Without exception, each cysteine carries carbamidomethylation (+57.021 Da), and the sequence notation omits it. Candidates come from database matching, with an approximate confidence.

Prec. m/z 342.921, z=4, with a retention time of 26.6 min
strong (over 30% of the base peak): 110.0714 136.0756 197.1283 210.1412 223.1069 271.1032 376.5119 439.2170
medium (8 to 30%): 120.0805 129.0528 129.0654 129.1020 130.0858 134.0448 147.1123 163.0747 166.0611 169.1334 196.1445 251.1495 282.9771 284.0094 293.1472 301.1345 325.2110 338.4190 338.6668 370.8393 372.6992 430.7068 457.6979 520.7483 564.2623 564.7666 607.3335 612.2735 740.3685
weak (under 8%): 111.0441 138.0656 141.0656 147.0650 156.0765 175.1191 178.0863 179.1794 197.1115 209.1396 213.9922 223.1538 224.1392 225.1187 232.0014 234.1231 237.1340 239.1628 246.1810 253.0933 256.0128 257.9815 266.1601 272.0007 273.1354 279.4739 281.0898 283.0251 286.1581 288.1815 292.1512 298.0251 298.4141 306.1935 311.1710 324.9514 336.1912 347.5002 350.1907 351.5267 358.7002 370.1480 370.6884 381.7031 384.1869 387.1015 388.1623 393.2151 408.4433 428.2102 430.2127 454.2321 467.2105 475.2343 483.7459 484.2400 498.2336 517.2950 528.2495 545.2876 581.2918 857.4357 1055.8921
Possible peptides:
1. QLSYHKNNLHD | 0.99
Calculated monoisotopic mass: 1367.6582 Da; Cleavages seen: 9 of 10; Observed mass: 1367.655 Da
Fragment ions: 134.0448 y1; 271.1032 y2; 384.1869 y3; 498.2336 y4; 612.2735 y5; 740.3685 y6; 370.6884 y6²⁺; 439.2170 y7²⁺; 293.1472 y7³⁺; 520.7483 y8²⁺; 347.5002 y8³⁺; 564.2623 y9²⁺; 376.5119 y9³⁺; 253.0933 y2-H2O; 430.2127 y7-H2O²⁺; 430.7068 y7-NH3²⁺; 224.1392 b2-H2O; 311.1710 b3-H2O; 484.2400 b8-H2O²⁺; 338.4190 prec-H2O⁴⁺; 338.6668 prec-NH3⁴⁺; 223.1538 LH-CO internal; 251.1495 LH internal; 266.1601 HK internal; 370.1480 SYH-H2O internal; 388.1623 SYH internal; 110.0714 immonium H; 136.0756 immonium Y; 564.7666 y9²⁺ 13C

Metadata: This one is from Homo sapiens. The fragments were produced by HCD.